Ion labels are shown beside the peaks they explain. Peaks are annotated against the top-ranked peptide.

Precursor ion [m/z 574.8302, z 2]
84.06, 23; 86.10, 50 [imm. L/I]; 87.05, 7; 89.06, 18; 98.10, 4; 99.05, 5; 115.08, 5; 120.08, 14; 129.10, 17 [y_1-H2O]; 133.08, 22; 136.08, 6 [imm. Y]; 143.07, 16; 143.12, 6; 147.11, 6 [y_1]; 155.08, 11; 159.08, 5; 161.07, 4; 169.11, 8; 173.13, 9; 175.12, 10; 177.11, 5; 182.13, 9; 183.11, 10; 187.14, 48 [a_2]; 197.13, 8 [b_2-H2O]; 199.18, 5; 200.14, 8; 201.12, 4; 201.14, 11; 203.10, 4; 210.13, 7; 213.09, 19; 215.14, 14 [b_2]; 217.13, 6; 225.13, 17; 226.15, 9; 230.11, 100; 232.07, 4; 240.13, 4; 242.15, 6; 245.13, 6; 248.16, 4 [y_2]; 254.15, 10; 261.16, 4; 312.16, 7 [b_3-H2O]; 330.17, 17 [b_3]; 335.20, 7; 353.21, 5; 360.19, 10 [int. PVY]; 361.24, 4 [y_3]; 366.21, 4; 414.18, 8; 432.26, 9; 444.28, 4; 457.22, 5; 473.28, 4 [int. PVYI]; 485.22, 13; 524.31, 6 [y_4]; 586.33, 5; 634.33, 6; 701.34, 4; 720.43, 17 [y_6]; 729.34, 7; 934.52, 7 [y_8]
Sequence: TLDVPVYITK (confidence 0.99)
Mods: none
Calculated mass: 1147.6489 Da
Backbone bonds with an ion: 7 of 9
Precursor neutral mass: 1147.646 Da
Residues the ladder does not order: T1-L2, P5-V6

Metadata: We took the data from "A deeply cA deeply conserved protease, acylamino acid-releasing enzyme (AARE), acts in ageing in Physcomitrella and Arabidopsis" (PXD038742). Recorded for this sample: organism: Physcomitrella patens. Cleaved with trypsin. Spectra from Q Exactive.